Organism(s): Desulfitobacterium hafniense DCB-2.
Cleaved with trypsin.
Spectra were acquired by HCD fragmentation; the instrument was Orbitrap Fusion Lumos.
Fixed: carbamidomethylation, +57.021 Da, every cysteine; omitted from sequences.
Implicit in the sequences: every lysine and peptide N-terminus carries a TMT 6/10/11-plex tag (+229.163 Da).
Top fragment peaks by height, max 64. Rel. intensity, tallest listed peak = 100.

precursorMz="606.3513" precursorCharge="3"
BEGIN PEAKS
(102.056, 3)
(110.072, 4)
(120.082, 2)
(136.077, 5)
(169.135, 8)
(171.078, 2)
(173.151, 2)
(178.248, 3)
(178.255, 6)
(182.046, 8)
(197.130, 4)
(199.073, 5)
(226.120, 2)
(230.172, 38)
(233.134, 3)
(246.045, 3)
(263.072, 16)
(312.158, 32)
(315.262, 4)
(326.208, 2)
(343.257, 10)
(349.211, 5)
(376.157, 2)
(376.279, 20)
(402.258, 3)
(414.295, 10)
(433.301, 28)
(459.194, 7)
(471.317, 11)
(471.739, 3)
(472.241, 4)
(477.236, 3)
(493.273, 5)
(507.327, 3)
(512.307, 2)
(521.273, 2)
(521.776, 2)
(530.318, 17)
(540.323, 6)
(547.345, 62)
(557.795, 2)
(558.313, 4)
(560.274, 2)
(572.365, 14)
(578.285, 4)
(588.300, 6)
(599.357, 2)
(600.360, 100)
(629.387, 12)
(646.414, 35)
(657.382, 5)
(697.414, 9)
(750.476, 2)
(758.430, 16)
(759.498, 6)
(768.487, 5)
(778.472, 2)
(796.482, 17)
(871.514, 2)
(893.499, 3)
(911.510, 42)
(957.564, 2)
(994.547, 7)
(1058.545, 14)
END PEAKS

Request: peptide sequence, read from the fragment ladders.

In neutral form, the 3+ precursor at m/z 606.3513 has a mass of 1816.032 Da.

The y series is read from the C-terminus and starts from water plus a proton (19.018):
y1 376.279: +357.261 = K(+229.16)
y2 433.301: +57.022 = G
y3 547.345: +114.044 = N
y4 646.414: +99.069 = V
y5 759.498: +113.084 = L/I
Taking the last y ion from MH+ leaves 1057.54 = an unread stretch

Series: b; read from: N-terminus; start: a proton (1.007):
b1 343.257: +342.250 = L/I with the terminal +229.16
b2 414.295: +71.038 = A
b3 471.317: +57.022 = G
b4 600.360: +129.043 = E
b5 697.414: +97.054 = P
b6 796.482: +99.068 = V
b7 911.510: +115.028 = D
b8 1058.545: +147.035 = M(+15.99)

The sequence assigned to this spectrum is LAGEPVDM[+15.9949]IVNGK, and its computed mass is 1816.017 Da. Caveat: nothing in these steps tells L from I.

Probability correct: 99%
Peak annotations:
102.056 → immonium E
169.135 → internal-PV-CO
197.130 → internal-PV
230.172 → cleaved tag
263.072 → internal-DM[+15.9949]
312.158 → internal-PVD
315.262 → a1+
343.257 → b1+
376.157 → internal-DM[+15.9949]I
376.279 → y1+
414.295 → b2+
433.301 → y2+
459.194 → internal-PVDM[+15.9949]
471.317 → b3+
530.318 → y3-NH3+
547.345 → y3+
572.365 → a4+
600.360 → b4+
629.387 → y4-NH3+
646.414 → y4+
697.414 → b5+
759.498 → y5+
768.487 → a6+
778.472 → b6-H2O+
796.482 → b6+
893.499 → b7-H2O+
911.510 → b7+
957.564 → y7-CH4SO+
994.547 → b8-CH4SO+
1058.545 → b8+